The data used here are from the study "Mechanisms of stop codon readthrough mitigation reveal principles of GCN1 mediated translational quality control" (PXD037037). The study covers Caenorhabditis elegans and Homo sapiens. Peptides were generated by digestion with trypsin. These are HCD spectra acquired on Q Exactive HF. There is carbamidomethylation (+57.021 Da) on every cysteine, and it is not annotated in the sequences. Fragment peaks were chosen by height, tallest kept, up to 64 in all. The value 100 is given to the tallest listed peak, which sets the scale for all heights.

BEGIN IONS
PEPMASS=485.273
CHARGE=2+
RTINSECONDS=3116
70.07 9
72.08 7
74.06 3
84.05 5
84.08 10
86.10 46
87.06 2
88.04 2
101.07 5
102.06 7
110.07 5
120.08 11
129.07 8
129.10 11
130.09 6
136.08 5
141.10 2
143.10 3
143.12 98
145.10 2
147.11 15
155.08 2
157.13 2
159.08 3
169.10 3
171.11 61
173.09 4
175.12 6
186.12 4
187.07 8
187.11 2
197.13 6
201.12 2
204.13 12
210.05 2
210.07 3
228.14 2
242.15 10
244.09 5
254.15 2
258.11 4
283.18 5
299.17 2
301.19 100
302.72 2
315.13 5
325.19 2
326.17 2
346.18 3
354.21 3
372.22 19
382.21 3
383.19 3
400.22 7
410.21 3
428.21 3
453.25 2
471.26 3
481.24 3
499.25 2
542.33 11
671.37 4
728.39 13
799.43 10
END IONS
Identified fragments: y1+ +K at 147.11, y2+ +G at 204.13, y3+ +P at 301.19, y4+ +A at 372.22, y6+ +GL at 542.33, y7+ +E at 671.37, y8+ +G at 728.39, y9+ +A at 799.43, y9++ at 400.22, b2+ +GL at 171.11, b3+ +A at 242.15, b4+ +G at 299.17, b5+ +E at 428.21, y1-H2O+ at 129.10, y1-NH3+ at 130.09, y2-H2O+ at 186.12, y2-NH3+ at 187.11, y3-H2O+ at 283.18, y4-H2O+ at 354.21, b5-H2O+ at 410.21, a2+ at 143.12, internal AG-CO at 101.07, internal AG at 129.07, internal AP-CO at 141.10, internal PG at 155.08, internal GE-CO at 159.08, internal AP at 169.10, internal GE at 187.07, internal GEG at 244.09, internal AGE at 258.11, internal AGEG at 315.13, immonium P at 70.07, immonium E-H2O at 84.05, immonium K-NH3 at 84.08, immonium L/I at 86.10, immonium E at 102.06
Putative IDs: {"GLAGEGLAPGK": "99%"}
PTMs: none; Calculated monoisotopic mass: 968.5291 Da; Species: Caenorhabditis elegans; Neutral mass: 968.531 Da; Specificity: one end was not made by the enzyme